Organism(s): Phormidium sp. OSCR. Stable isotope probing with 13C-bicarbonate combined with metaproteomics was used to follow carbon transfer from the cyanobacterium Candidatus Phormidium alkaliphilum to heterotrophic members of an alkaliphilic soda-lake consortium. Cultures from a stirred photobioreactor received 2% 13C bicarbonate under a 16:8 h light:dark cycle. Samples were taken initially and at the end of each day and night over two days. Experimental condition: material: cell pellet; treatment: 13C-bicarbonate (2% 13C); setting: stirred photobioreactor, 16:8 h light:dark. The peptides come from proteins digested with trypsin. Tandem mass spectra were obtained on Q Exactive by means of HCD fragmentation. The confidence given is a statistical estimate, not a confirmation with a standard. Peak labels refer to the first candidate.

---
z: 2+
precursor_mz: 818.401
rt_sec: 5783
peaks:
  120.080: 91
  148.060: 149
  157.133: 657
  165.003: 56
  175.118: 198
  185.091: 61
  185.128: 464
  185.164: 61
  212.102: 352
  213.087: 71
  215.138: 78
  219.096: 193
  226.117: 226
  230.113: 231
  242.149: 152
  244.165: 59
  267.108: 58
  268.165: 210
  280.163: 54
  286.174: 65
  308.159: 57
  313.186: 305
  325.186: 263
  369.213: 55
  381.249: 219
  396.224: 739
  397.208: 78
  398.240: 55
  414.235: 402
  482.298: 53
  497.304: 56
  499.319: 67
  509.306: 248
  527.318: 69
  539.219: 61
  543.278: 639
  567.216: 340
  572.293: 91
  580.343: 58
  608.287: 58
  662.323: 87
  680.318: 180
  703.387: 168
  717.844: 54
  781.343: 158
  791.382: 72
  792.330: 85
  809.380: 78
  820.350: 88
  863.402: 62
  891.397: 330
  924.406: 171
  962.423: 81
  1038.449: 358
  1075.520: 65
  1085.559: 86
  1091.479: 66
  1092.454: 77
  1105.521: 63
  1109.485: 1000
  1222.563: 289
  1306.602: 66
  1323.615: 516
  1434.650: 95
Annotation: y1 at 148.060 | a2 at 157.133 | b2 at 185.128 | int. QT-H2O at 212.102 | int. TL at 215.138 | y2 at 219.096 | int. PQ at 226.117 | int. QT at 230.113 | int. LQ at 242.149 | int. EH at 267.108 | int. TLA-H2O at 268.165 | int. TLA at 286.174 | b3 at 313.186 | int. PQV at 325.186 | b4-H2O at 396.224 | b4-NH3 at 397.208 | b4 at 414.235 | b5-H2O at 509.306 | b5 at 527.318 | y5 at 543.278 | b6-H2O at 580.343 | y7 at 809.380 | y8 at 924.406 | y9 at 1038.449 | b10-H2O at 1075.520 | y10-H2O at 1091.479 | y10-NH3 at 1092.454 | y10 at 1109.485 | y11 at 1222.563 | y12-NH3 at 1306.602 | y12 at 1323.615 | y13-NH3 at 1434.650
Interpretation: ALQTLANDEHPQVAE
Reliability: very strong, 99%
Modified residues: none; Calculated mass: 1634.7900 Da; Intensity explained: 72%; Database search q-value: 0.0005; Peptide ends: one end was not made by the enzyme; Residues whose order the peaks leave open: A1-L2, E9-H10, P11-V13